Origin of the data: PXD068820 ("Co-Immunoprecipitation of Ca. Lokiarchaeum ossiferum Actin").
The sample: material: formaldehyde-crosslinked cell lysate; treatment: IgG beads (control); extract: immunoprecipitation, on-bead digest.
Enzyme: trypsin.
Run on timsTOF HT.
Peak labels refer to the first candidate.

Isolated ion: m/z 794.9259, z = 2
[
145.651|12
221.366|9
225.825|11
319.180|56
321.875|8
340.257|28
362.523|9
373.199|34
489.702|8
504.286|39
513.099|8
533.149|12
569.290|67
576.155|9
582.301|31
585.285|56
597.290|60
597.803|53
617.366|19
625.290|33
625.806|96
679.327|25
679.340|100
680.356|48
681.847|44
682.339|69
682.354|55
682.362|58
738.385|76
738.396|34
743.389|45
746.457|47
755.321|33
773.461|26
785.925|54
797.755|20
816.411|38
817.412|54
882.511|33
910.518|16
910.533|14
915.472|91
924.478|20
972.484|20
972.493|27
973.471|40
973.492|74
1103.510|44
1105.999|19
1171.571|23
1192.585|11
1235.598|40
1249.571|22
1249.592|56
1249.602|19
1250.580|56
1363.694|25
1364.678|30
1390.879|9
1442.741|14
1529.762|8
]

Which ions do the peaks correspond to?
y7: 679.340
y8: 816.411
y9: 915.472
y10: 972.493
y12: 1192.585
y13: 1249.592
y13^2: 625.290
y14^2: 681.847
y15^2: 738.385
b3: 340.257
b6: 617.366
b8: 773.461
b9: 910.518
b10^2: 504.286
b15: 1442.741
parent-H2O^2: 785.925
y14^2 M+1: 682.354

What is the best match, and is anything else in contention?
IIIGGYGVHPGSAYGK
Conf.: very high
Alternatives: nothing close